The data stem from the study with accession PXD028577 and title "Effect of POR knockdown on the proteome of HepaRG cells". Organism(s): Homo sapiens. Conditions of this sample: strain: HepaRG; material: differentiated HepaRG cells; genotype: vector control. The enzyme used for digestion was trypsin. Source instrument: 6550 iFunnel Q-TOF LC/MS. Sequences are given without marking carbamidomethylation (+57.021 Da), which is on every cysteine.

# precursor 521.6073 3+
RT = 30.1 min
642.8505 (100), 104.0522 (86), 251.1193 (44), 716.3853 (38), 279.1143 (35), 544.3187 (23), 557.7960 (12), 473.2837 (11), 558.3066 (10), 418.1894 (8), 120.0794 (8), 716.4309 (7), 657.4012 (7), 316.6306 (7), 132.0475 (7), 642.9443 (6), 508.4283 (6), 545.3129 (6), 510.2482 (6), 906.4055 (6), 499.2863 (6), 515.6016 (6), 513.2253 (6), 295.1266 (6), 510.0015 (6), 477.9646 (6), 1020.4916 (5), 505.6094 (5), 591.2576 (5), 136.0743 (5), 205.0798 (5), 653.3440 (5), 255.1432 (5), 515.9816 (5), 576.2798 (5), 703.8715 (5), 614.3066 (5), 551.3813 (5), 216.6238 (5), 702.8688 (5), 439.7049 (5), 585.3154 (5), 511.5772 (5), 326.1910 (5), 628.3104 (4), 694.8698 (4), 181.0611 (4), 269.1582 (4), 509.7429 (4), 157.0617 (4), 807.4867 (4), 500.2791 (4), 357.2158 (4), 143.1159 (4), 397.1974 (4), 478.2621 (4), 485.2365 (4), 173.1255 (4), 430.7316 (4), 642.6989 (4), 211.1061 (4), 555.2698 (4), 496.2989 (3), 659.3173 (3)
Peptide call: MFGIDRDAIAQAVR
Confidence: 99%
Lower-ranked matches: n/a
Explained intensity: 62%
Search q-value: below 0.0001
Observed mass: 1561.800 Da
Order not shown by the fragments: G3-I4, R6-D7, Q11-R14
Labelled peaks: 104.0522 is M immonium, 120.0794 is F immonium, 251.1193 is a_2, 279.1143 is b_2, 418.1894 is b_7²⁺, 473.2837 is y_4, 500.2791 is y_9²⁺, 510.2482 is b_9²⁺, 515.6016 is precursor-H2O³⁺, 544.3187 is y_5, 557.7960 is y_10²⁺, 642.8505 is y_12²⁺, 657.4012 is y_6, 716.3853 is y_13²⁺, 906.4055 is b_8